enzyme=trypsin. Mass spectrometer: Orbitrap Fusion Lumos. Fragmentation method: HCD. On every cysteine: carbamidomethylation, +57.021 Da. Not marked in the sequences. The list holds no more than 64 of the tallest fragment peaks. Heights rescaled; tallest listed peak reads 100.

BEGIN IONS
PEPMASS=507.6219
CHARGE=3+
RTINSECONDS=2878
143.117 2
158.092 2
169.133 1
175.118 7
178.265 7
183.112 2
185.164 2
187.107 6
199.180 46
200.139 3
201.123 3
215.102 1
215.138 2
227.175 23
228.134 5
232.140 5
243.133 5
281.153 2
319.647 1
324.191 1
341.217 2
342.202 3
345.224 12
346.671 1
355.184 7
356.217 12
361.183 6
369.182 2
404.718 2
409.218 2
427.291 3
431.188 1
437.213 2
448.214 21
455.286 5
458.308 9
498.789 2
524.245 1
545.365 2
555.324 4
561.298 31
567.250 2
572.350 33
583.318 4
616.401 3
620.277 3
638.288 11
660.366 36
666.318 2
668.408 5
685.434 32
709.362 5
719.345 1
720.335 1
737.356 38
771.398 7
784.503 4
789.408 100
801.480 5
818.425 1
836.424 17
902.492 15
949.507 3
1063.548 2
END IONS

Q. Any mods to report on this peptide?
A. The answer is no.

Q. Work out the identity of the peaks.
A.
ion	m/z
y1	175.118
y2	232.140
y3	345.224
y4	458.308
y5	572.350
y6	685.434
y7	784.503
b4	437.213
b5	524.245
b6	638.288
b6²⁺	319.647
b7	737.356
b7²⁺	369.182
b8	836.424
b9	949.507
b10	1063.548
y1-NH3	158.092
y5-NH3	555.324
y6-NH3	668.408
b6-H2O	620.277
b7-H2O	719.345
b7-NH3	720.335
a2	143.117
a4	409.218
a7	709.362
INL internal	341.217

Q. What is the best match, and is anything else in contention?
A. AVEHSNVVINLIGR (prob. 0.99)
Probably co-isolated: LLEVLSGER, charge 2, m/z 508.29; its peaks: b2 227.175, b3 356.217, y3 361.183, y4 448.214, b4 455.286, y5 561.298, y6 660.366, y7 789.408, y8 902.492